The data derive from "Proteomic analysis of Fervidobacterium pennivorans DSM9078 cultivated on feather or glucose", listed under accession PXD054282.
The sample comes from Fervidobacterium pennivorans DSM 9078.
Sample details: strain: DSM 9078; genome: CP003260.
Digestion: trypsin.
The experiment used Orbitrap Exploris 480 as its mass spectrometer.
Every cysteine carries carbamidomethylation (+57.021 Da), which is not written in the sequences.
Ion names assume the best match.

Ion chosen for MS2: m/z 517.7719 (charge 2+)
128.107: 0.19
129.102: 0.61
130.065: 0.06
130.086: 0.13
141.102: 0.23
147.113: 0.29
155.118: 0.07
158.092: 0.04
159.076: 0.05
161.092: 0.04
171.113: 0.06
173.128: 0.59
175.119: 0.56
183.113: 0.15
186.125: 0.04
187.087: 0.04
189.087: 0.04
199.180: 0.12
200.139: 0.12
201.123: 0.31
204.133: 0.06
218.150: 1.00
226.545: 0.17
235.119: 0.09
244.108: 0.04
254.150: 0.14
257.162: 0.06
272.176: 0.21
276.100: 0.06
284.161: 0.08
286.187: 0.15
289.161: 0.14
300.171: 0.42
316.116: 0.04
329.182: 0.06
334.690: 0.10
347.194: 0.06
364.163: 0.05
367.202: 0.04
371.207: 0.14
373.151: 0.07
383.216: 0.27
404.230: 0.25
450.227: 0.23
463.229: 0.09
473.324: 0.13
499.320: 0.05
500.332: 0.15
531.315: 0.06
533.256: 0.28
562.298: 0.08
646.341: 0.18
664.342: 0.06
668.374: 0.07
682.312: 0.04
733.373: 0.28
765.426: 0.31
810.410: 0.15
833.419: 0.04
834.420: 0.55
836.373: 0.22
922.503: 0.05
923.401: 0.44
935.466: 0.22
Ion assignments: 147.113 y1 +K, 218.150 y2 +A, 347.194 y3 +E, 533.256 y5 +GE, 646.341 y6 +L, 733.373 y7 +S, 834.420 y8 +T, 935.466 y9 +T, 201.123 b2 +VT, 129.102 y1-H2O, 130.086 y1-NH3, 200.139 y2-H2O, 329.182 y3-H2O, 183.113 b2-H2O, 284.161 b3-H2O, 173.128 a2, 316.116 internal-GEE
ID: VTTSLGEEAK
Assignment confidence: near certain
Other candidates: none
PTMs: none
Mass error: +0.1 ppm
Explained intensity: 44%
Backbone bonds with an ion: 8 of 9
Protein match: Isoleucine--tRNA ligase (ileS, Q9XDB4)
Protein positions: 105-114
Taxon: Fervidobacterium pennivorans
Precursor neutral mass: 1033.529 Da
Stretches of unproven order: G6-E7